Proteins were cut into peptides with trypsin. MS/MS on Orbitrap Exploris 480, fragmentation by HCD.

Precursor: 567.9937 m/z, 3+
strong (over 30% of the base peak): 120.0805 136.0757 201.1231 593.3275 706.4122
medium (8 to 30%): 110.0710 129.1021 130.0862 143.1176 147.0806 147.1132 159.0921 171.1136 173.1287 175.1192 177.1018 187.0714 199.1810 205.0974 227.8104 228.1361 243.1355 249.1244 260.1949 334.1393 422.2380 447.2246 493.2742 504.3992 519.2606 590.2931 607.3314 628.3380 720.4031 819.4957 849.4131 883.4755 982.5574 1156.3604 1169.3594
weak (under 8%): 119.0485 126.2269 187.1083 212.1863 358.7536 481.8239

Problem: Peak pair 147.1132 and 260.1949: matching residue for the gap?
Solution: A difference of 113.0817 is observed; it matches leucine or isoleucine (L/I), residue mass 113.0841.

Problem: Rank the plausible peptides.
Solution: NPPNLALYLLGFELK [very likely, 90%]

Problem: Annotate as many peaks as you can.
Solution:
| m/z | ion |
|---|---|
| 120.08 | immonium F |
| 129.10 | y1-18 |
| 130.09 | y1-17 |
| 136.08 | immonium Y |
| 143.12 | internal-LG-28 |
| 147.11 | y1 |
| 171.11 | internal-LG |
| 177.10 | internal-GF-28 |
| 205.10 | internal-GF |
| 228.14 | internal-NL |
| 243.14 | internal-EL |
| 260.19 | y2 |
| 334.14 | internal-GFE |
| 422.24 | internal-PPNL |
| 447.22 | internal-LGFE |
| 493.27 | internal-PPNLA |
| 519.26 | b5-17 |
| 590.29 | b6-17 |
| 593.33 | y5 |
| 706.41 | y6 |
| 720.40 | b7 |
| 819.50 | y7 |
| 883.48 | b8 |
| 982.56 | y8 |

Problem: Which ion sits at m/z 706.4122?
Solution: What appears at m/z 706.4122 is y6, namely the last 6 residues (LGFELK), charge 1+.